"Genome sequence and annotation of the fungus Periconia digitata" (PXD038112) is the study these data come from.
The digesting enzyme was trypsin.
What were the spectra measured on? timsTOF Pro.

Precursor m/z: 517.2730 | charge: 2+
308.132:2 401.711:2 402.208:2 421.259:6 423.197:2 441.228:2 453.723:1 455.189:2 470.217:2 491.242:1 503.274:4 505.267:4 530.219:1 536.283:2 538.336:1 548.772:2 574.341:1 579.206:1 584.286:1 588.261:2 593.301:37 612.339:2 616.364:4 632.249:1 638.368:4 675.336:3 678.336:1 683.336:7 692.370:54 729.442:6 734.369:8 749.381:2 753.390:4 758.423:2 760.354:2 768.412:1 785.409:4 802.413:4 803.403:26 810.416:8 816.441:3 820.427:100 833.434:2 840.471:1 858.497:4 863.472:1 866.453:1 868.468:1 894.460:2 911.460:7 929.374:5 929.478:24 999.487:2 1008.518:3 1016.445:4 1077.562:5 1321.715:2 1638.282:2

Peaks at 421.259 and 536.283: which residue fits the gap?
The match is aspartate (D): gap 115.024, residue mass 115.027.

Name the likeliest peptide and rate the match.
NVQVGDFVR
Certainty: 0.99

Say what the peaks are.
y7-H2O(2+) 401.711, y7-NH3(2+) 402.208, y3 421.259, y4 536.283, y5 593.301, y6-NH3 675.336, y6 692.370, b7 760.354, y7-H2O 802.413, y7-NH3 803.403, y7 820.427

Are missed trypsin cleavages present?
None were missed.

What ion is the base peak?
m/z 820.427 is due to y7, that is, the last 7 residues (QVGDFVR), charge 1+.